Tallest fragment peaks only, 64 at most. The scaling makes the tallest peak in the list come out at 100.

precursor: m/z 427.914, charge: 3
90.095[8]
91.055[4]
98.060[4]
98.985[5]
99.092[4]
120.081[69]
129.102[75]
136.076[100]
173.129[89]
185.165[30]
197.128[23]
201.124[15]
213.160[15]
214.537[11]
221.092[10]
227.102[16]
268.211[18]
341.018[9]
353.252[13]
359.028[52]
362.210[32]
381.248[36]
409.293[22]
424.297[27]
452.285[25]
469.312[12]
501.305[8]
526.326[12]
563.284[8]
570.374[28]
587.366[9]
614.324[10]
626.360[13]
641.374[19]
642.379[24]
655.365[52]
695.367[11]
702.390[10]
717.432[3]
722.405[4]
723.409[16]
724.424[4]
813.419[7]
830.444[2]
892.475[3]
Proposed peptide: R[+10.0083]TIAQDYGVLK[+8.0142]
Posterior probability: 99%
Modifications: a heavy SILAC label on R1 and a heavy SILAC label on K11 | Bond coverage: 6 of 10 | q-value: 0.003 | Precursor neutral mass: 1280.720 Da | Order taken from the database: R1-I3, G8-V9, L10-K11
Fragment annotation:
90.095[8] [?]
91.055[4] [?]
98.060[4] [?]
98.985[5] [?]
99.092[4] [?]
120.081[69] [?]
129.102[75] [?]
136.076[100] [immonium Y]
173.129[89] [?]
185.165[30] [?]
197.128[23] [?]
201.124[15] [?]
213.160[15] [?]
214.537[11] [?]
221.092[10] [?]
227.102[16] [?]
268.211[18] [y2]
341.018[9] [?]
353.252[13] [a3]
359.028[52] [?]
362.210[32] [?]
381.248[36] [b3]
409.293[22] [?]
424.297[27] [y4]
452.285[25] [b4]
469.312[12] [?]
501.305[8] [?]
526.326[12] [?]
563.284[8] [?]
570.374[28] [?]
587.366[9] [y5]
614.324[10] [?]
626.360[13] [?]
641.374[19] [?]
642.379[24] [?]
655.365[52] [?]
695.367[11] [b6]
702.390[10] [y6]
717.432[3] [?]
722.405[4] [?]
723.409[16] [?]
724.424[4] [?]
813.419[7] [y7-NH3]
830.444[2] [y7]
892.475[3] [?]

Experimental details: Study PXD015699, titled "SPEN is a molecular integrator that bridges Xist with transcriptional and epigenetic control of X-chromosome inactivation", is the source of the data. The sample analysed here came from Mus musculus. Experimental condition: material: nuclear extract; extract: GFP-trap immunoprecipitate. Digest: trypsin. MS instrument: Q Exactive HF-X | fragmentation: HCD.